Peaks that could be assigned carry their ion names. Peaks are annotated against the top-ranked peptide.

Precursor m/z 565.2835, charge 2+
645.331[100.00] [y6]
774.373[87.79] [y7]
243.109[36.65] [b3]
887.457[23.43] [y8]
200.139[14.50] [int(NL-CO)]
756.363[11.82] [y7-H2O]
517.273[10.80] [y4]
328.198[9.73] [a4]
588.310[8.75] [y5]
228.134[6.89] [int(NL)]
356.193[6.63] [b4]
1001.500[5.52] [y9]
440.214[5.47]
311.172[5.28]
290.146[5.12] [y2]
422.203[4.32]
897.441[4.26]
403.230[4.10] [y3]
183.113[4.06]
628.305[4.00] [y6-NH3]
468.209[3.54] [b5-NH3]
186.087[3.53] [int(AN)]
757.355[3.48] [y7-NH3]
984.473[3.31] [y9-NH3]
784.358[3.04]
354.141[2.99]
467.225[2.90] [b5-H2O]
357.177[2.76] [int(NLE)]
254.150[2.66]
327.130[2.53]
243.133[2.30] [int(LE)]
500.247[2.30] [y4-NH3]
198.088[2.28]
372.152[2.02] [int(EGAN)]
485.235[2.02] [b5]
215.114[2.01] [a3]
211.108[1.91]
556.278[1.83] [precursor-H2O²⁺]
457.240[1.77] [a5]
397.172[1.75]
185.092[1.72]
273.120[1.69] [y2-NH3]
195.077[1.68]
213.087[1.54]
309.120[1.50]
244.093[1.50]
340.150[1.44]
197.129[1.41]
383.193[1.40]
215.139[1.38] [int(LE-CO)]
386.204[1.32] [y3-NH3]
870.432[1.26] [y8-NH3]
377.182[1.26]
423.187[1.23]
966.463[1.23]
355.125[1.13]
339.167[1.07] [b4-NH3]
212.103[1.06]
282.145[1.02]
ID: GANLEGANLDR [99%]
Modifications: none | Molecular formula: C45H76N16O18 | Monoisotopic mass: 1128.5523 Da | Precursor error: +0.1 ppm | Bond coverage: 8 of 10 | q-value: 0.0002 | From protein: Pentapeptide repeat family protein (CT2067, Q8KAT8) | Position in protein: 334-344 | Organism: Chlorobaculum tepidum | Order not shown by the fragments: G1-A2, D10-R11

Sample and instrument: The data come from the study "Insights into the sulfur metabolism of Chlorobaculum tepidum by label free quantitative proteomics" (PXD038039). Biological source: Chlorobaculum tepidum TLS. Proteins were subjected to digestion with trypsin. The fragmentation method was HCD.